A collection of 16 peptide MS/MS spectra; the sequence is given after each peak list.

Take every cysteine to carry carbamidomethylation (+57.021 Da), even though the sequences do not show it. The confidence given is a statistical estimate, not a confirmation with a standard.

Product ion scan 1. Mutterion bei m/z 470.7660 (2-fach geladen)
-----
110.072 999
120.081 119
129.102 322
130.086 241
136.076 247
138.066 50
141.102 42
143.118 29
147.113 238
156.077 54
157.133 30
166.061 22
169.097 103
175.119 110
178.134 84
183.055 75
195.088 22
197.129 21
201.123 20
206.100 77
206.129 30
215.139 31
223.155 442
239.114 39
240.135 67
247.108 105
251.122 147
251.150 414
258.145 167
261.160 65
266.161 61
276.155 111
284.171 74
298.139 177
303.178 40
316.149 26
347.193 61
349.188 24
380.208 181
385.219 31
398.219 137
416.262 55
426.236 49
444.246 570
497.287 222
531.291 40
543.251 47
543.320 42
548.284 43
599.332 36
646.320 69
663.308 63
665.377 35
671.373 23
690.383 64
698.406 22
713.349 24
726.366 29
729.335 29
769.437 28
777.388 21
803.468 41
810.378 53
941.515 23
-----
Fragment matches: 147.113 y1 +K, 276.155 y2 +E, 347.193 y3 +A, 444.246 y4 +P, 690.383 y6 +FV, 803.468 y7 +L, 251.150 b2 +HL, 398.219 b3 +F, 497.287 b4 +V, 665.377 b6 +PA, 129.102 y1-H2O, 130.086 y1-NH3, 258.145 y2-H2O, 426.236 y4-H2O, 380.208 b3-H2O, 223.155 a2, 141.102 internal PA-CO, 169.097 internal PA, 197.129 internal VP, 261.160 internal LF, 298.139 internal PAE, 110.072 immonium H, 120.081 immonium F
First choice: HLFVPAEK
Assignment confidence: secure, 99%
Lower-ranked matches: n/a
PTMs: none
Calculated monoisotopic mass: 939.5178 Da

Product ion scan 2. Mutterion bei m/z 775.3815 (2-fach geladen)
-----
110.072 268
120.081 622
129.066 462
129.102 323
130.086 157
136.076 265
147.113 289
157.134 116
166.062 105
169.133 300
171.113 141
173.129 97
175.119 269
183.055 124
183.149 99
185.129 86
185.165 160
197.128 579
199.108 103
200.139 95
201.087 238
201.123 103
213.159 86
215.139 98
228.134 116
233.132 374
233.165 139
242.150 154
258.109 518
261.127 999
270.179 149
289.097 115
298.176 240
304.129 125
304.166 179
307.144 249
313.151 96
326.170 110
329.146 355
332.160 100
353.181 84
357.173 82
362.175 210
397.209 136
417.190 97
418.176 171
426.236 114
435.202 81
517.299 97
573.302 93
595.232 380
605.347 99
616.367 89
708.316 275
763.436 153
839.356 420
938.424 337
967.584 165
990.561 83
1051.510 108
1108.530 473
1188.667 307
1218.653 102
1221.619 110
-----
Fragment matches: 147.113 y1 +K, 307.144 y2 +C, 435.202 y3 +Q, 595.232 y4 +C, 708.316 y5 +L, 839.356 y6 +M, 938.424 y7 +V, 1051.510 y8 +L, 1108.530 y9 +G, 1221.619 y10 +L, 129.066 b2 +GA, 258.109 b3 +E, 329.146 b4 +A, 129.102 y1-H2O, 130.086 y1-NH3, 417.190 y3-H2O, 418.176 y3-NH3, 242.150 internal ALG, 270.179 internal GLV
First choice: GAEALGLVMLCQCK
Assignment confidence: secure, 99%
Lower-ranked matches: n/a
PTMs: only the fixed ones
Calculated monoisotopic mass: 1548.7462 Da

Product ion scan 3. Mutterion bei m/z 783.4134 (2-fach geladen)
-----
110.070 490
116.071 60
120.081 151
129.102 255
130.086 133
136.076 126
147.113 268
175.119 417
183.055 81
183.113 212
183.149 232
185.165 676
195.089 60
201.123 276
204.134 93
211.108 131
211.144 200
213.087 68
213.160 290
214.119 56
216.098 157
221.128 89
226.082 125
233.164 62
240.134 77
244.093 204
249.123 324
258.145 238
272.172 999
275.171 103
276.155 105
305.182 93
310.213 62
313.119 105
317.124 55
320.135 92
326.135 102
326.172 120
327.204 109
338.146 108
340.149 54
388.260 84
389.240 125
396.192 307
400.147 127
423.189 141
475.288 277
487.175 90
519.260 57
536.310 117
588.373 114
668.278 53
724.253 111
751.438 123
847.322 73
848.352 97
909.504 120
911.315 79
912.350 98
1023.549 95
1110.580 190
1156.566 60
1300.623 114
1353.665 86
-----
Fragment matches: 147.113 y1 +K, 275.171 y2 +Q, 388.260 y3 +L, 475.288 y4 +S, 588.373 y5 +L, 751.438 y6 +Y, 909.504 y8 +GT, 1023.549 y9 +N, 1110.580 y10 +S, 1353.665 y12 +NE, 213.160 b2 +LV, 327.204 b3 +N, 129.102 y1-H2O, 130.086 y1-NH3, 258.145 y2-NH3, 185.165 a2, 136.076 immonium Y
First choice: LVNESNGTYLSLQK
Assignment confidence: secure, 99%
Lower-ranked matches: n/a
PTMs: none
Calculated monoisotopic mass: 1564.8097 Da

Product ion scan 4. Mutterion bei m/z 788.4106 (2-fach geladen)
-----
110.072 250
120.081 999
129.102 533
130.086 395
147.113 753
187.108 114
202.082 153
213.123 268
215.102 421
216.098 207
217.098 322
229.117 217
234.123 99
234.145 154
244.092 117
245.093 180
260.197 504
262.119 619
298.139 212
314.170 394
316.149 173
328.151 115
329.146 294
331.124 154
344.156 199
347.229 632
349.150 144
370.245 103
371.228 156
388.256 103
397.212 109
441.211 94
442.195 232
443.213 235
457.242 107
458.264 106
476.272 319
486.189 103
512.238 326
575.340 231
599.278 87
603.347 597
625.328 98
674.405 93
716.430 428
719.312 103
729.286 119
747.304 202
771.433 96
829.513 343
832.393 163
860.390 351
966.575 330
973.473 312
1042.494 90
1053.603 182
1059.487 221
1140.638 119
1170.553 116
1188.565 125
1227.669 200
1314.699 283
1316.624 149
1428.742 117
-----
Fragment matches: 147.113 y1 +K, 260.197 y2 +I, 388.256 y3 +Q, 603.347 y5 +SQ, 716.430 y6 +I, 829.513 y7 +L, 966.575 y8 +H, 1053.603 y9 +S, 1140.638 y10 +S, 1227.669 y11 +S, 1314.699 y12 +S, 1428.742 y13 +N, 262.119 b2 +FN, 349.150 b3 +S, 747.304 b7, 860.390 b8 +L, 973.473 b9 +I, 1188.565 b11 +SQ, 1316.624 b12 +Q, 129.102 y1-H2O, 130.086 y1-NH3, 370.245 y3-H2O, 371.228 y3-NH3, 245.093 b2-NH3, 1042.494 b10-H2O, 1170.553 b11-H2O, 234.123 a2, 719.312 a7, 832.393 a8, 202.082 internal NS, 216.098 internal SQ, 344.156 internal SQQ, 457.242 internal ISQQ, 110.072 immonium H, 120.081 immonium F
First choice: FNSSSSHLISQQIK
Assignment confidence: secure, 99%
Lower-ranked matches: n/a
PTMs: none
Calculated monoisotopic mass: 1574.8053 Da

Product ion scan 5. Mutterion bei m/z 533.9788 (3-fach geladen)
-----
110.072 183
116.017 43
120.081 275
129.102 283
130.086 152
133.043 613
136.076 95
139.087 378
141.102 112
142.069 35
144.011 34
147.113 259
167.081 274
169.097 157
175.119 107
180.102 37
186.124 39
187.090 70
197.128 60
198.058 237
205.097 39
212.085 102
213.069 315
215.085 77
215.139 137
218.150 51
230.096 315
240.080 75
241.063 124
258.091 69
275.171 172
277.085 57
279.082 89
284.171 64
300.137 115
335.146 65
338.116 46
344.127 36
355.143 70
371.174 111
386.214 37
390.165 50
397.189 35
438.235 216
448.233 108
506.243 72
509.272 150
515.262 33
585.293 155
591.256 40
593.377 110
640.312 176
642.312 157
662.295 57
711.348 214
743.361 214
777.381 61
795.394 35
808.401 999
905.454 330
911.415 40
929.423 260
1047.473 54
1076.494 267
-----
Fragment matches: 147.113 y1 +K, 284.171 y2 +H, 593.377 y5 +PVI, 795.394 b7, 129.102 y1-H2O, 130.086 y1-NH3, 777.381 b7-H2O, 110.072 immonium H
First choice: QLHTVSEVLPVIHK
Assignment confidence: probable, 90%
Lower-ranked matches: n/a
PTMs: none
Calculated monoisotopic mass: 1598.9144 Da

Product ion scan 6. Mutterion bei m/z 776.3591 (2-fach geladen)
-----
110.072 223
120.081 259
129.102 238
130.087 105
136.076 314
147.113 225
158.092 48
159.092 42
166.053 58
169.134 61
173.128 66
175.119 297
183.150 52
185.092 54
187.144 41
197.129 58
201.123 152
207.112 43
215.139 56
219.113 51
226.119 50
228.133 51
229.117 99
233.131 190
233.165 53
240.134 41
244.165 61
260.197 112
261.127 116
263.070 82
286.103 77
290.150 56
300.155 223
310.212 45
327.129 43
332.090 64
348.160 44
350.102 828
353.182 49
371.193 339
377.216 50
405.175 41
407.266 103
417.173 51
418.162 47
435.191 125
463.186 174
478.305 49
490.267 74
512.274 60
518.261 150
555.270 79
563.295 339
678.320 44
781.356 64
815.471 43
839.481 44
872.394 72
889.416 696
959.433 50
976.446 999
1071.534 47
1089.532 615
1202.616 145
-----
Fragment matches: 175.119 y1 +R, 377.216 y3 +TT, 563.295 y4 +W, 678.320 y5 +D, 889.416 y7 +PN, 976.446 y8 +S, 1089.532 y9 +L, 1202.616 y10 +I, 350.102 b3 +SDM(ox), 463.186 b4 +I, 158.092 y1-NH3, 872.394 y7-NH3, 286.103 b3-CH4SO, 332.090 b3-H2O, 512.274 b5-CH4SO, 435.191 a4, 173.128 internal LS-CO, 185.092 internal SP, 201.123 internal LS, 233.131 internal M(ox)I-CO, 261.127 internal M(ox)I, 263.070 internal DM(ox), 327.129 internal PND, 159.092 immonium W
First choice: SDM(ox)ILSPNDWTTR
Assignment confidence: secure, 99%
Lower-ranked matches: n/a
PTMs: oxidation on M3
Calculated monoisotopic mass: 1550.7035 Da

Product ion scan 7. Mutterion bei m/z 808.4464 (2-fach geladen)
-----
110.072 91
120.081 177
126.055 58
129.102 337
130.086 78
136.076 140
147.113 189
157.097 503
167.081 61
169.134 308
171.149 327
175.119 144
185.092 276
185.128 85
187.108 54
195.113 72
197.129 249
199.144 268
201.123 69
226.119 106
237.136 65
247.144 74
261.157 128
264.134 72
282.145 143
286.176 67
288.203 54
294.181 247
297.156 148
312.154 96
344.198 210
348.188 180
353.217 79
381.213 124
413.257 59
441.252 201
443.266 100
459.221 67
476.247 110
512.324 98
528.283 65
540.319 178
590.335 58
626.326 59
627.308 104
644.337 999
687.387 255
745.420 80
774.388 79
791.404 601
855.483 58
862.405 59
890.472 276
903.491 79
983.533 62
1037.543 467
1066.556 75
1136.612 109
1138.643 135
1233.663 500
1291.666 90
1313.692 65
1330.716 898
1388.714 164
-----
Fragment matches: 147.113 y1 +K, 261.157 y2 +N, 348.188 y3 +S, 476.247 y4 +Q, 644.337 y6 +PA, 791.404 y7 +F, 890.472 y8 +V, 1037.543 y9 +F, 1136.612 y10 +V, 1233.663 y11 +P, 1330.716 y12 +P, 199.144 b2 +VV, 286.176 b3 +S, 129.102 y1-H2O, 130.086 y1-NH3, 459.221 y4-NH3, 626.326 y6-H2O, 627.308 y6-NH3, 1313.692 y12-NH3, 171.149 a2, 157.097 internal SP-CO, 167.081 internal SP-H2O, 169.134 internal PV-CO, 185.092 internal SP, 187.108 internal VS, 195.113 internal PP, 197.129 internal PV, 247.144 internal VF, 264.134 internal SPP-H2O, 282.145 internal SPP, 294.181 internal PPV, 297.156 internal PAQ, 344.198 internal PVF, 381.213 internal VSPP, 441.252 internal PPVF, 443.266 internal PVFV, 540.319 internal PPVFV, 590.335 internal PVFVF, 687.387 internal PPVFVF, 120.081 immonium F
First choice: VVSPPVFVFPAQSNK
Assignment confidence: secure, 99%
Lower-ranked matches: n/a
PTMs: none
Calculated monoisotopic mass: 1614.8770 Da

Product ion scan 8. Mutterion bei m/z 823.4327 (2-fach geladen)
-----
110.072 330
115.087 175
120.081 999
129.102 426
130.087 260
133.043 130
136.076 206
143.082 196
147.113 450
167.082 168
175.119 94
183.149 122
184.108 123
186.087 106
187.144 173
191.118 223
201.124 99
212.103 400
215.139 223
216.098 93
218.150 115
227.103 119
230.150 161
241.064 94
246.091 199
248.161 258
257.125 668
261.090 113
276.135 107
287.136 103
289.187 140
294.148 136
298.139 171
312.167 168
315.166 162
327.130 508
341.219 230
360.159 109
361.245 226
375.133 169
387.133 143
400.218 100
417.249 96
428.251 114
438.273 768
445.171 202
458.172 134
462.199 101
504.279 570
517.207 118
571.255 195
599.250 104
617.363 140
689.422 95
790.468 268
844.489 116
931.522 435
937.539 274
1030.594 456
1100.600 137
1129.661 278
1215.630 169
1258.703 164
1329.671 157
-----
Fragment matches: 147.113 y1 +K, 218.150 y2 +A, 289.187 y3 +A, 417.249 y4 +Q, 504.279 y5 +S, 617.363 y6 +I, 844.489 y8 +NL, 931.522 y9 +S, 1030.594 y10 +V, 1129.661 y11 +V, 1258.703 y12 +E, 143.082 b2 +AA, 257.125 b3 +N, 517.207 b5 +ME, 129.102 y1-H2O, 130.087 y1-NH3, 201.124 y2-NH3, 400.218 y4-NH3, 599.250 b6-NH3, 115.087 a2, 287.136 internal SQA, 315.166 internal SNL, 341.219 internal NLI, 360.159 internal MEV, 375.133 internal NME, 428.251 internal SNLI
First choice: AANMEVVSNLISQAAK
Assignment confidence: secure, 99%
Lower-ranked matches: n/a
PTMs: none
Calculated monoisotopic mass: 1644.8505 Da

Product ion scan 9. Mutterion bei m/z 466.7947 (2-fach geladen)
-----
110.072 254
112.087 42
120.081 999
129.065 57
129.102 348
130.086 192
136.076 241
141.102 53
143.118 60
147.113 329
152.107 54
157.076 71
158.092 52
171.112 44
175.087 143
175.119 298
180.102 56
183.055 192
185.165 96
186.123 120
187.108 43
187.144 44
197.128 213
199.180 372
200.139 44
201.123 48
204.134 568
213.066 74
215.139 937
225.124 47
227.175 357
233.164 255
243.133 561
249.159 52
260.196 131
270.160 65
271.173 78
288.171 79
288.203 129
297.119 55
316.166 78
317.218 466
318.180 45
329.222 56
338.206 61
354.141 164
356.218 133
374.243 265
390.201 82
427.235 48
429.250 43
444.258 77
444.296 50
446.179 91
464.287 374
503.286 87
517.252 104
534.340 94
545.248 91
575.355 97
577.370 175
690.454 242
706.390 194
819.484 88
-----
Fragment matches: 147.113 y1 +K, 204.134 y2 +G, 317.218 y3 +I, 464.287 y4 +F, 577.370 y5 +I, 690.454 y6 +I, 243.133 b2 +LE, 356.218 b3 +I, 129.102 y1-H2O, 130.086 y1-NH3, 186.123 y2-H2O, 187.108 y2-NH3, 225.124 b2-H2O, 338.206 b3-H2O, 215.139 a2, 143.118 internal IG-CO, 171.112 internal IG, 199.180 internal II-CO, 227.175 internal II, 318.180 internal FIG, 374.243 internal IIF, 503.286 internal EIIF, 120.081 immonium F
First choice: LEIIFIGK
Assignment confidence: secure, 99%
Lower-ranked matches: n/a
PTMs: none
Calculated monoisotopic mass: 931.5743 Da

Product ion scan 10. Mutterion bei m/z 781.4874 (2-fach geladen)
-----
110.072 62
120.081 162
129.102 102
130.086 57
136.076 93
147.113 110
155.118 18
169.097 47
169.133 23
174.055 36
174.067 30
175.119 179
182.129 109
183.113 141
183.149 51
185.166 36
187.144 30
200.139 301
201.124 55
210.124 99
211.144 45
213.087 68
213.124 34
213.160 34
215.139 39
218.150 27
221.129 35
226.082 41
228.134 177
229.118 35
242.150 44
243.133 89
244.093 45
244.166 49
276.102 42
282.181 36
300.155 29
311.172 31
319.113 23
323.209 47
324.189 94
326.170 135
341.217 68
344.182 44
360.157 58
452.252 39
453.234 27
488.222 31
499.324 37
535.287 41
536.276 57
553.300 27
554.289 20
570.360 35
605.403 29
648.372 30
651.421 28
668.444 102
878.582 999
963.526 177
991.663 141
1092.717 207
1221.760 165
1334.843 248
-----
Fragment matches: 175.119 y1 +R, 668.444 y6, 878.582 y8 +PL, 991.663 y9 +L, 1092.717 y10 +T, 1221.760 y11 +E, 1334.843 y12 +L, 228.134 b2 +QV, 341.217 b3 +L, 651.421 y6-NH3, 210.124 b2-H2O, 323.209 b3-H2O, 324.189 b3-NH3, 452.252 b4-H2O, 453.234 b4-NH3, 553.300 b5-H2O, 554.289 b5-NH3, 200.139 a2, 183.149 internal LP-CO, 185.166 internal VL-CO, 187.144 internal TL-CO, 211.144 internal LP, 213.160 internal VL, 215.139 internal TL, 243.133 internal LE, 282.181 internal PLA, 326.170 internal LET-H2O, 344.182 internal LET, 605.403 internal PLPLAL
First choice: QVLETLPLPLALVR
Assignment confidence: secure, 99%
Lower-ranked matches: n/a
PTMs: none
Calculated monoisotopic mass: 1560.9603 Da

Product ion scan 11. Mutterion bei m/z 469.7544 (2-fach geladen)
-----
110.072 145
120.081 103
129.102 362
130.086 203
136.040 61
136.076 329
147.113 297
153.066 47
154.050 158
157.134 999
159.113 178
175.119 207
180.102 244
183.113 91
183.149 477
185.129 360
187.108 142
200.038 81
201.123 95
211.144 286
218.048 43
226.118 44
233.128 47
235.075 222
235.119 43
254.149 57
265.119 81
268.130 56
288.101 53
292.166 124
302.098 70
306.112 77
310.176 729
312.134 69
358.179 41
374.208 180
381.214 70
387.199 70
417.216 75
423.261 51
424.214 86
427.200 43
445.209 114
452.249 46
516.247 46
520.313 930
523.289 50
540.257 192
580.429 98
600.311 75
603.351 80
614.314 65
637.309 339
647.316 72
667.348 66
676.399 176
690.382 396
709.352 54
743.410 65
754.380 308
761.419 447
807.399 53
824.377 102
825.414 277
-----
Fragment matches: 147.113 y1 +K, 310.176 y2 +Y, 423.261 y3 +I, 520.313 y4 +P, 667.348 y5 +M(ox), 754.380 y6 +S, 825.414 y7 +A, 185.129 b2 +LA, 516.247 b5 +SM(ox)P, 129.102 y1-H2O, 130.086 y1-NH3, 292.166 y2-H2O, 603.351 y5-CH4SO, 690.382 y6-CH4SO, 761.419 y7-CH4SO, 254.149 b3-H2O, 452.249 b5-CH4SO, 157.134 a2, 183.149 internal PI-CO, 211.144 internal PI, 235.075 internal SM(ox), 288.101 internal ASM(ox)-H2O, 306.112 internal ASM(ox), 358.179 internal M(ox)PI, 374.208 internal PIY, 445.209 internal SM(ox)PI, 136.076 immonium Y
First choice: LASM(ox)PIYK
Assignment confidence: secure, 99%
Lower-ranked matches: n/a
PTMs: oxidation on M4
Calculated monoisotopic mass: 937.4943 Da

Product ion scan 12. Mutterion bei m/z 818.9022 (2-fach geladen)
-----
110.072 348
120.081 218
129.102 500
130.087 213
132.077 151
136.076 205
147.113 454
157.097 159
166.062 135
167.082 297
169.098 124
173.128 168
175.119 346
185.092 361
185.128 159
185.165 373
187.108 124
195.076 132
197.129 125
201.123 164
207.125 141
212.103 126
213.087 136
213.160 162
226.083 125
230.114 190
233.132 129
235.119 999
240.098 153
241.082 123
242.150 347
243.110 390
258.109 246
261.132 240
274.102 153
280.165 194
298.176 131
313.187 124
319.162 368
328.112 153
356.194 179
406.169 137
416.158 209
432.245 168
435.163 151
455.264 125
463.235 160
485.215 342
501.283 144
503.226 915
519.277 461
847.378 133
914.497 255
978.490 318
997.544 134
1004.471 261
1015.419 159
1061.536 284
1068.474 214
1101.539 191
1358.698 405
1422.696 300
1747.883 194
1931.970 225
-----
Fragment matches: 147.113 y1 +K, 319.162 y3 +GD, 432.245 y4 +I, 519.277 y5 +S, 978.490 y10, 1422.696 y14, 129.102 y1-H2O, 130.087 y1-NH3, 914.497 y10-CH4SO, 1061.536 y11-CH4SO, 1358.698 y14-CH4SO, 187.108 a2
First choice: VDPSLM(ox)GGM(ox)VVSIGDK
Assignment confidence: probable, 90%
Lower-ranked matches: n/a
PTMs: oxidation on M6 and oxidation on M9
Calculated monoisotopic mass: 1635.7848 Da
Protein: Oligomycin sensitivity conferral protein (LOC118276208, A0A2H1VHR2)

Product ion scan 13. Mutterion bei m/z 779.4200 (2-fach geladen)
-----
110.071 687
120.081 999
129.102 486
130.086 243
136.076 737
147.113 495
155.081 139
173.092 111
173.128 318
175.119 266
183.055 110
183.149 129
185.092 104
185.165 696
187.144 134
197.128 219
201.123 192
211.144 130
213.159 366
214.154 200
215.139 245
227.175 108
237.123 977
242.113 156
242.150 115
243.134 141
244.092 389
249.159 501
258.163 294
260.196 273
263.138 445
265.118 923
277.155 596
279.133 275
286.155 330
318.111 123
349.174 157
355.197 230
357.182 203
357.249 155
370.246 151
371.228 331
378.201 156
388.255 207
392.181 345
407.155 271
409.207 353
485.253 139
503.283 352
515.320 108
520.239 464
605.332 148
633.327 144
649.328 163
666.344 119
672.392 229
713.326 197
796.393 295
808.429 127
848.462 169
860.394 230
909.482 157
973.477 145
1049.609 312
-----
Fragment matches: 147.113 y1 +K, 713.326 y6, 860.394 y7 +F, 973.477 y8 +L, 213.159 b2 +IV, 371.228 b4 +SA, 129.102 y1-H2O, 130.086 y1-NH3, 277.155 y2-NH3, 649.328 y6-CH4SO, 796.393 y7-CH4SO, 909.482 y8-CH4SO, 185.165 a2, 120.081 immonium F
First choice: IVSATLLFGSM(ox)QFK
Assignment confidence: probable, 90%
Lower-ranked matches: n/a
PTMs: oxidation on M11
Calculated monoisotopic mass: 1556.8273 Da

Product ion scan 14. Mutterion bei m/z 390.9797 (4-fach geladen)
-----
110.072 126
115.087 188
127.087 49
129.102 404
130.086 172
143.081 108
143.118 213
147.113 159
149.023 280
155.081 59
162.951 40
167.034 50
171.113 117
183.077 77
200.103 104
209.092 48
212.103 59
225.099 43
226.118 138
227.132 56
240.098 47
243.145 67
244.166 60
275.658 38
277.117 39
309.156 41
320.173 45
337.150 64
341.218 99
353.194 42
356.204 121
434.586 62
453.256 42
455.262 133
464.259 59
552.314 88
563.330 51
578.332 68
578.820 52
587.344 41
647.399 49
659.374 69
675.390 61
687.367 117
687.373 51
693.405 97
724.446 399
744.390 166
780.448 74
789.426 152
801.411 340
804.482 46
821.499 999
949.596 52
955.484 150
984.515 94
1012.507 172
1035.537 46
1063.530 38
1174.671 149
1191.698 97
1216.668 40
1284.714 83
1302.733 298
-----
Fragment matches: 147.113 y1 +K, 724.446 y7, 821.499 y8 +P, 949.596 y9 +K, 1191.698 y11 +QN, 171.113 b2 +VA, 129.102 y1-H2O, 130.086 y1-NH3, 1174.671 y11-NH3, 1302.733 y12-NH3, 143.118 a2
First choice: VAAQQNKPPGRPAVK
Assignment confidence: probable, 90%
Lower-ranked matches: n/a
PTMs: none
Calculated monoisotopic mass: 1559.8896 Da
Protein: SFRICE_006018 (SFRICE_006018, A0A2H1VN10)

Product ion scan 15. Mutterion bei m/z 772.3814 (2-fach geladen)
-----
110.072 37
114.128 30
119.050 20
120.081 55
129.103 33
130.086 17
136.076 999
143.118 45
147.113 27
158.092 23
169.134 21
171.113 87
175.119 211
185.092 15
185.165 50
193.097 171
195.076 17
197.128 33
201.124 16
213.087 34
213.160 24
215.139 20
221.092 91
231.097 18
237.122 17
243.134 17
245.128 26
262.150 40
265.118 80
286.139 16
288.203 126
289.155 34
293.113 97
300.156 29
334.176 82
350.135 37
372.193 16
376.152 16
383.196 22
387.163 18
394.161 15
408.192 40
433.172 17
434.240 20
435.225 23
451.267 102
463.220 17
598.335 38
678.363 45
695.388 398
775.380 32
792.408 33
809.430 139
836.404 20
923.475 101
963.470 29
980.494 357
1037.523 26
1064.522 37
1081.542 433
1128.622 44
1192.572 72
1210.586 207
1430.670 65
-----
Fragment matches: 175.119 y1 +R, 288.203 y2 +L, 451.267 y3 +Y, 598.335 y4 +F, 695.388 y5 +P, 809.430 y6 +N, 923.475 y7 +N, 980.494 y8 +G, 1081.542 y9 +T, 1210.586 y10 +E, 1430.670 y12 +GY, 171.113 b2 +LG, 334.176 b3 +Y, 463.220 b4 +E, 158.092 y1-NH3, 434.240 y3-NH3, 678.363 y5-NH3, 792.408 y6-NH3, 963.470 y8-NH3, 1064.522 y9-NH3, 1192.572 y10-H2O, 143.118 a2, 435.225 a4, 193.097 internal GY-CO, 213.087 internal ET-H2O, 221.092 internal GY, 231.097 internal ET, 245.128 internal PF, 265.118 internal YE-CO, 293.113 internal YE, 350.135 internal GYE, 376.152 internal YET-H2O, 387.163 internal TGNN, 394.161 internal YET, 408.192 internal PFY, 120.081 immonium F, 136.076 immonium Y
First choice: LGYETGNNPFYLR
Assignment confidence: secure, 99%
Lower-ranked matches: n/a
PTMs: none
Calculated monoisotopic mass: 1542.7467 Da

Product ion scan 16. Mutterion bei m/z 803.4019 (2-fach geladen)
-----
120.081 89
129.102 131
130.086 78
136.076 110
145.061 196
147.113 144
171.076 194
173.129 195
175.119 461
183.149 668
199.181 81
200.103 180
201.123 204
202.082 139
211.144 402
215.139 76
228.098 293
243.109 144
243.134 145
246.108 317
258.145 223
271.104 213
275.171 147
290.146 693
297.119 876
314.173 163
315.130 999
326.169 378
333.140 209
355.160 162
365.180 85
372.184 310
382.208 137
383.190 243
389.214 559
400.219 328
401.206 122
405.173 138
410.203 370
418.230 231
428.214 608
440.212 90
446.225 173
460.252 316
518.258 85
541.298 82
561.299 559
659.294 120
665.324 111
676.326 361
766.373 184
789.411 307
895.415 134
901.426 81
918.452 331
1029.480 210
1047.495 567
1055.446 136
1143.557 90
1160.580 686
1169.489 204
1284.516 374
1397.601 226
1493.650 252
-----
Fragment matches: 147.113 y1 +K, 275.171 y2 +Q, 389.214 y3 +N, 460.252 y4 +A, 561.299 y5 +T, 676.326 y6 +D, 789.411 y7 +L, 918.452 y8 +E, 1047.495 y9 +E, 1160.580 y10 +I, 145.061 b2 +SG, 246.108 b3 +T, 333.140 b4 +S, 446.225 b5 +I, 129.102 y1-H2O, 130.086 y1-NH3, 258.145 y2-NH3, 372.184 y3-NH3, 659.294 y6-NH3, 901.426 y8-NH3, 1029.480 y9-H2O, 1143.557 y10-NH3, 228.098 b3-H2O, 315.130 b4-H2O, 428.214 b5-H2O, 541.298 b6-H2O, 418.230 a5, 173.129 internal SI-CO, 201.123 internal SI, 215.139 internal IE-CO, 243.109 internal NQ, 243.134 internal IE, 401.206 internal LDTA
First choice: SGTSIIEELDTANQK
Assignment confidence: secure, 99%
Lower-ranked matches: n/a
PTMs: none
Calculated monoisotopic mass: 1604.7893 Da
Protein: Ribosomal RNA processing protein 1 homolog (LOC118280396, A0A9R0E2L4)

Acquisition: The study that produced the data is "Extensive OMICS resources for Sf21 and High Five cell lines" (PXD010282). The study covers Spodoptera frugiperda and Trichoplusia ni. Cleavage enzyme: trypsin. These are deconvoluted peaks, so an ion of higher charge, the precursor included, can appear at its 1+ m/z.